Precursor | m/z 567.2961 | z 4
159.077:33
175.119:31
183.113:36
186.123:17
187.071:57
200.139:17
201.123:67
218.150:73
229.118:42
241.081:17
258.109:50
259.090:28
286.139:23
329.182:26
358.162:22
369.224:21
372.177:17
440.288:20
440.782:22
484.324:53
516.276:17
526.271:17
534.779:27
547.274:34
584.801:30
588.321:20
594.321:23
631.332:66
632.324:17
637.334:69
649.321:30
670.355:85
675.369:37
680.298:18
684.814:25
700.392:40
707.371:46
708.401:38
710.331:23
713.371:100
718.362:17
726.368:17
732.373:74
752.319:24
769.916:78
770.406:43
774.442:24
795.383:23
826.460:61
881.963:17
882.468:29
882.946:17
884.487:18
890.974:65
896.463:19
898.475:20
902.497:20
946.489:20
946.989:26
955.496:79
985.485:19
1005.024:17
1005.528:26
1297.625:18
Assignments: y2 +AK (218.150); y5 +AEE (547.274); y6 +K (675.369); y7 +V (774.442); y8 +Q (902.497); y9^2 +E (516.276); y10^2 +H (584.801); y11 +E (1297.625); y11^2 (649.321); y12^2 +K (713.371); y13^2 +I (769.916); y14^2 +L (826.460); y15^2 +E (890.974); y15^3 (594.321); y16^2 +E (955.496); y16^3 (637.334); y17^2 +V (1005.024); y17^3 (670.355); y19^3 +GE (732.373); b3 +AGE (258.109); y2-H2O (200.139); y2-NH3 (201.123); y3-H2O (329.182); y8-H2O (884.487); y15-H2O^2 (881.963); y15-NH3^2 (882.468); y16-H2O^2 (946.489); y16-NH3^2 (946.989); b7-H2O (710.331); int GE-CO (159.077); int GE (187.071); int EV (229.118); int EE-H2O (241.081); int EE (259.090); int GEV (286.139); int EVE (358.162); int EEL (372.177); y17^2 M+1 (1005.528)
Suggested sequence: AGEVEELIKEHEQVKAEEAK, 99%
Chemical formula: C97H160N26O36; Intensity explained: 68%; Cleavages seen: 15 of 19; Precursor neutral mass: 2265.155 Da

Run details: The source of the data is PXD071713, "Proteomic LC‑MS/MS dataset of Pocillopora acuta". Sample source (organism): Pocillopora acuta. The sample: material: whole larvae (pool of 10); time: planula larva. enzyme=trypsin. For these measurements the instrument was Q Exactive HF and fragmentation was done by HCD.